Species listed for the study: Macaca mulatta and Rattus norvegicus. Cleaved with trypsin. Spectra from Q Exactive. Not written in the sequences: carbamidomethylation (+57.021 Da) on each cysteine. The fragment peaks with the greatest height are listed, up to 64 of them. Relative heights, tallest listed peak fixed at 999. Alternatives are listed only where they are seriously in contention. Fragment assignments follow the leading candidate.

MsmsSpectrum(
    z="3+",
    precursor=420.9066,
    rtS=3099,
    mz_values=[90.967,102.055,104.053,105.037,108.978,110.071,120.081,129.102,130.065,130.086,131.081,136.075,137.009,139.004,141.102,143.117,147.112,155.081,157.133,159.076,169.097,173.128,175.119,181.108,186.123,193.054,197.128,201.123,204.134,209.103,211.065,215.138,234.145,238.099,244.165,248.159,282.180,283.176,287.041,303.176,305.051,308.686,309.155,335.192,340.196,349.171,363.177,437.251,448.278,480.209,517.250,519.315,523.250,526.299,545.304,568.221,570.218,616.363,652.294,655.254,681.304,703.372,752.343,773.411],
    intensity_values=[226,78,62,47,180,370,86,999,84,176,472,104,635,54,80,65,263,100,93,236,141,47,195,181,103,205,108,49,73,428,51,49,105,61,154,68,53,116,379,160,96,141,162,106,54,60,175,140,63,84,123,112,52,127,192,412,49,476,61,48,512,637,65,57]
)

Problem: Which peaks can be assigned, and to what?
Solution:
110.071  imm. H
129.102  y1-H2O
130.086  y1-NH3
147.112  y1
181.108  a2
209.103  b2
248.159  y2
282.180  internal-PAL
283.176  internal-PGK
308.686  y6 2+
309.155  internal-PGPG
335.192  y3
340.196  internal-GPGK
363.177  b4
437.251  internal-PGPGK
448.278  y4
517.250  b6
519.315  y5
616.363  y6

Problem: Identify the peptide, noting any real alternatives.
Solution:
1. HAPGPGKPALSTK | 0.99